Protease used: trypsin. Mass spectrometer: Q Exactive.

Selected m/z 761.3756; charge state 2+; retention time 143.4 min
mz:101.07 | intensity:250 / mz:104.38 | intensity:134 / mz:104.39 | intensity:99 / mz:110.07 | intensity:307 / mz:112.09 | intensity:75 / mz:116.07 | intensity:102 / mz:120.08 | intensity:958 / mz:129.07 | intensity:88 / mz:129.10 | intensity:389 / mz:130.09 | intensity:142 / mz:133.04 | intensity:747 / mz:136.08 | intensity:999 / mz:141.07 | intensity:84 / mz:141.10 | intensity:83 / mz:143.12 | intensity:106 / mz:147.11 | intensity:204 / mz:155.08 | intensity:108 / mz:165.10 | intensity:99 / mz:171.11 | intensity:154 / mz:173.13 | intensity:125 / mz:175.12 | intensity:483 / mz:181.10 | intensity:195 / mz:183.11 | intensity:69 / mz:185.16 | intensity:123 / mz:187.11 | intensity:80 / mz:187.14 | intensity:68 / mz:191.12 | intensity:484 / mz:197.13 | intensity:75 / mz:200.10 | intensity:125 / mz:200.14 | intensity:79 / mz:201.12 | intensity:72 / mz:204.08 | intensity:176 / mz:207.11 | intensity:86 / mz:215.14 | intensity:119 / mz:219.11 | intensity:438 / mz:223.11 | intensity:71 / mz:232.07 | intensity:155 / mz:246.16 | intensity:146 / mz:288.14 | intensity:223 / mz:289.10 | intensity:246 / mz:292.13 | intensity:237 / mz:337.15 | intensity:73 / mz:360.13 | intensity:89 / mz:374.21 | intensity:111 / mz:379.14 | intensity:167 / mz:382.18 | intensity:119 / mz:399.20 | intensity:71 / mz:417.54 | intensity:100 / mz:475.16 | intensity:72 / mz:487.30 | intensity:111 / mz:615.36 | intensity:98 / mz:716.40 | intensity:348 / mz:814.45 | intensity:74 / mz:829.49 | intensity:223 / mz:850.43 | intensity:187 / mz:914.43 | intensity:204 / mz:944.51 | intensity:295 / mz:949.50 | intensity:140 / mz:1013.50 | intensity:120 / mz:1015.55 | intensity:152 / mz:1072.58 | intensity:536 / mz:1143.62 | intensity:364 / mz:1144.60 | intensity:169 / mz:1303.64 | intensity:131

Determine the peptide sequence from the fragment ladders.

Precursor: m/z 761.3756; charge: 2+; neutral mass: 1520.737 Da.

In the y series, reading runs from the C-terminus and begins at water plus a proton (19.018):
y1 175.12: +156.10 = R
y2 246.16: +71.04 = A
y3 374.21: +128.05 = Q
y4 487.30: +113.09 = L/I
y5 615.36: +128.06 = Q
y6 716.40: +101.04 = T
y7 829.49: +113.09 = L/I
y8 944.51: +115.02 = D
y9 1015.55: +71.04 = A
y10 1072.58: +57.03 = G
y11 1143.62: +71.04 = A
y12 1303.64: +160.02 = C(+57.02)
Taking the last y ion from MH+ leaves 218.10 = a gap that may be A + F (this step gives no order)

b fragments, read from the N-terminus, starting with one proton (1.007):
b2 219.11: +218.10 = a gap that may be A + F (this step gives no order)
b3 379.14: +160.03 = C(+57.02)

Reading, N- to C-terminus: <gap 218.10>C[Carbamidomethyl]AGADLTQLQAR (unresolved stretches are given as masses). Read L as L or I.

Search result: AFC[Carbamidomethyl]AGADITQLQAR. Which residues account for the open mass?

AF weighs 218.106, for the gap of 218.10.
Peptide mass: 1520.741 Da (calculated).

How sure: almost certain, 99%
Ion assignments: 120.08: imm F, 133.04: imm C(cam), 1072.58: y10, 191.12: a2, 175.12: y1, 219.11: b2, 1143.62: y11, 716.40: y6, 944.51: y8, 101.07: imm Q, 289.10: C[Carbamidomethyl]AG internal, 829.49: y7, 379.14: b3, 1015.55: y9, 246.16: y2, 1303.64: y12, 200.10: AGA internal, 487.30: y4, 374.21: y3, 615.36: y5, 360.13: C[Carbamidomethyl]AGA internal, 112.09: imm R-NH3